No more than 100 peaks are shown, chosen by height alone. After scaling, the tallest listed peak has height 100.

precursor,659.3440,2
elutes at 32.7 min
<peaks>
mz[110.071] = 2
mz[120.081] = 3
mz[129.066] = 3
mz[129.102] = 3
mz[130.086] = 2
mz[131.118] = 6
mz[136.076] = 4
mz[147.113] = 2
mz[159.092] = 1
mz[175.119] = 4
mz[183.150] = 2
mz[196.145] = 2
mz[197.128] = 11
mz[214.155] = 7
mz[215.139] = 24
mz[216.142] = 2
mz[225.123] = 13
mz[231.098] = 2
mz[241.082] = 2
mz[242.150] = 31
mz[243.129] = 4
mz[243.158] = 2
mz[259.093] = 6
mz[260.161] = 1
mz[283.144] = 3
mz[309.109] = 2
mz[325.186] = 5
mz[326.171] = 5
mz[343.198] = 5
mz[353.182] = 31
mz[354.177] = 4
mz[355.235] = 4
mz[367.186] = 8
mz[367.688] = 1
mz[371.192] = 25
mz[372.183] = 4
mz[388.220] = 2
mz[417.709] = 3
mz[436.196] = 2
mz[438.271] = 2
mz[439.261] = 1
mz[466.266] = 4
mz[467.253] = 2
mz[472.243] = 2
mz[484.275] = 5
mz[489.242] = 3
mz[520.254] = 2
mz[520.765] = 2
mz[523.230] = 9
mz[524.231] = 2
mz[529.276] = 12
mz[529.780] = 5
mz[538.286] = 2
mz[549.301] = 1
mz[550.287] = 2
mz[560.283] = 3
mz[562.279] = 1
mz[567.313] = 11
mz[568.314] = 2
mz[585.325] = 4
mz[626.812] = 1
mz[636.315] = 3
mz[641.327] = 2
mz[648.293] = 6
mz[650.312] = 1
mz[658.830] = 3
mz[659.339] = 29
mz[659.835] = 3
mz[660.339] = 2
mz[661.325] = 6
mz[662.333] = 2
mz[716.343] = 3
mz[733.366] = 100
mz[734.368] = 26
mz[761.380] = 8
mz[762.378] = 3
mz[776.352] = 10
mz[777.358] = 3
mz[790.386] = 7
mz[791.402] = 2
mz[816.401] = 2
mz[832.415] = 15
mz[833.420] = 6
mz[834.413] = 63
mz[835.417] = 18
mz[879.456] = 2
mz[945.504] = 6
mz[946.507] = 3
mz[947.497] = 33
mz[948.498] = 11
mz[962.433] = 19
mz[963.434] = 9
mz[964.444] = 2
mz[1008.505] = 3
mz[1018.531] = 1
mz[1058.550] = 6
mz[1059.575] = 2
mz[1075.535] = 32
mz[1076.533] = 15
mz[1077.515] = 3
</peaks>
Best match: EIQITPISTC[Carbamidomethyl]R
Match probability: 99%
Molecular formula: C55H96N16O19S
Monoisotopic mass: 1316.6758 Da
Precursor error: -1.8 ppm
Cleavages seen: 8 of 10
Fragment ions:
175.119 → y1
215.139 → a2
216.142 → a2 isotope
225.123 → b2-H2O
343.198 → a3
353.182 → b3-H2O
367.186 → y6++
367.688 → y6++ isotope
371.192 → b3
417.709 → y7++
436.196 → y3
466.266 → b4-H2O
467.253 → b4-NH3
484.275 → b4
523.230 → y4
524.231 → y4 isotope
529.276 → y9-H2O++
529.780 → y9-H2O++ isotope
538.286 → y9++
567.313 → b5-H2O
568.314 → b5-H2O isotope
585.325 → b5
636.315 → y5
716.343 → y6-NH3
733.366 → y6
734.368 → y6 isotope
816.401 → y7-H2O
834.413 → y7
835.417 → y7 isotope
947.497 → y8
948.498 → y8 isotope
Apparently also in the isolation window: LQLWDTAGQER (2+, m/z 658.83): b2 242.150, b3 355.235, y4 489.242, y5 560.283, y6 661.325, y7 776.352, y8 962.433

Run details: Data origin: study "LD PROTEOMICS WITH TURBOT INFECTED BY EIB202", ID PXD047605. Sample origin: Scophthalmus maximus. Conditions of this sample: material: liver lipid droplets; time: 48 hours post-injection; treatment: PBS injection (control). Enzyme: trypsin. Mass spectrometer: Q Exactive HF. Fragmentation method: HCD.